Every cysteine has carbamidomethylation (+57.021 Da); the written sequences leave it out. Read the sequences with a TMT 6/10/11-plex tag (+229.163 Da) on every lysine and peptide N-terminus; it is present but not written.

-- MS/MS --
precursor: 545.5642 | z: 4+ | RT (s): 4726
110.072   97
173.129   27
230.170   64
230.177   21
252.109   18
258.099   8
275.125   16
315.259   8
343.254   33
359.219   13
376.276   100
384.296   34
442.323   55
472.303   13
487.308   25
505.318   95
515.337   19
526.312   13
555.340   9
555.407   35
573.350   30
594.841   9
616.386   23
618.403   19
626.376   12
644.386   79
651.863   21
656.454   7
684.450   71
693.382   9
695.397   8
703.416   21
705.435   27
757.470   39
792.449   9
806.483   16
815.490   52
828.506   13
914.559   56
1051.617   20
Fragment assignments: 376.276 [y1], 505.318 [y2], 618.403 [y3], 705.435 [y4], 343.254 [b1], 442.323 [b2], 555.407 [b3], 684.450 [b4], 815.490 [b5], 914.559 [b6], 1051.617 [b7], 526.312 [b7^2+], 594.841 [b8^2+], 651.863 [b9^2+], 487.308 [y2-18], 693.382 [b10-18^2+], 315.259 [a1], 656.454 [a4], 252.109 [internal-HN], 275.125 [internal-HH], 110.072 [imm H], 230.170 [tag ion]
Putative peptide: LVLEMVHHNTASLEK [secure, 99%]
Elemental formula: C91[13C]8H165N23[15N]2O27S
Intensity explained: 68%
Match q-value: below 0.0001
Protein: Tyrosine-protein kinase BAZ1B (BAZ1B, Q9UIG0)
Position in protein: 87-101
Organism: Homo sapiens
Observed mass: 2178.228 Da
Order taken from the database: T10-A11

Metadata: The sample derives from Homo sapiens. Experimental condition: run type: fraction series; material: cells; fraction: 7. The enzyme used for digestion was trypsin. Instrument and fragmentation method: Q Exactive HF, HCD.